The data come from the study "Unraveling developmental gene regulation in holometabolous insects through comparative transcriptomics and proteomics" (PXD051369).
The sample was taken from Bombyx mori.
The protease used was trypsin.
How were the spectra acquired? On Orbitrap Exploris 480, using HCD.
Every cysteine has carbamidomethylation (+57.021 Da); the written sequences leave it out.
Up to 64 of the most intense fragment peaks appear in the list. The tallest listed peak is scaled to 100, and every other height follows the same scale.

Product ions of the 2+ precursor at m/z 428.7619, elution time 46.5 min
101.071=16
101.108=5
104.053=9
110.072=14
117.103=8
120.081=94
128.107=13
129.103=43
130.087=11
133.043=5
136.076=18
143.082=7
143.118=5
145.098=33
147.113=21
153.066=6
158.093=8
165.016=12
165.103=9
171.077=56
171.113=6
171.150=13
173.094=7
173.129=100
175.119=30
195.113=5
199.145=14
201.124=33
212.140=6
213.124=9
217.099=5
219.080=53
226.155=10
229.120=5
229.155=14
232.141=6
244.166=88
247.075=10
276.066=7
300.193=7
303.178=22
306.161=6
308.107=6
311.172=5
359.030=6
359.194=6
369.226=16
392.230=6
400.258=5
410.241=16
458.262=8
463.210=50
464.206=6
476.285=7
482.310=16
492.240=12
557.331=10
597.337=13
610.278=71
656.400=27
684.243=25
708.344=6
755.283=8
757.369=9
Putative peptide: TVVVVDPK (0.99)
Modifications: none
Elemental formula: C39H69N9O12
Theoretical neutral mass: 855.5066 Da
Precursor error: +3.1 ppm
Matched intensity: 31%
Cleavages seen: 6 of 7
Neutral mass: 855.509 Da
Marked peaks: y1 = 147.113, y2 = 244.166, y3 = 359.194, y4 = 458.262, y5 = 557.331, y6 = 656.400, b2 = 201.124, b3 = 300.193, y1-18 = 129.103, y1-17 = 130.087, y2-18 = 226.155, a2 = 173.129, Imm-K = 101.108